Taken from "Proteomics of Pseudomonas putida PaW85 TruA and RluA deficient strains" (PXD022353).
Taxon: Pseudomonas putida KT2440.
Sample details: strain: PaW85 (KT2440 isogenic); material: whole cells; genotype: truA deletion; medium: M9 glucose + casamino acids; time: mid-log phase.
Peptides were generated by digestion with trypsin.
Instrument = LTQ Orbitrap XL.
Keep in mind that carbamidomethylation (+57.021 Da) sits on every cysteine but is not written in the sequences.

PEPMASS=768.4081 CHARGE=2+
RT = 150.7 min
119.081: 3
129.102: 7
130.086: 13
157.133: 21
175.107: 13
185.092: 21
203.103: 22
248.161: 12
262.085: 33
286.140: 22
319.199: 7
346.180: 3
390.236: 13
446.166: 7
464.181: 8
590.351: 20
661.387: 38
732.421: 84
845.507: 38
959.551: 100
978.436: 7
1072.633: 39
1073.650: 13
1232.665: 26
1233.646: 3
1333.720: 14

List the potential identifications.
TTTCINLAASLAATK
Assignment confidence: almost certain, 99%

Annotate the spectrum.
129.102: y1-H2O
130.086: y1-NH3
175.107: a2
185.092: b2-H2O
203.103: b2
248.161: y2
262.085: internal TC
286.140: b3-H2O
319.199: y3
390.236: y4
446.166: b4-H2O
464.181: b4
590.351: y6
661.387: y7
732.421: y8
845.507: y9
959.551: y10
1072.633: y11
1232.665: y12
1333.720: y13

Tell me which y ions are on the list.
y2, y3, y4, y6, y7, y8, y9, y10, y11, y12 and y13.

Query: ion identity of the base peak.
m/z 959.551 is labelled y10, which refers to the last 10 residues (NLAASLAATK), charge 1+.

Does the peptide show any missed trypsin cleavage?
No.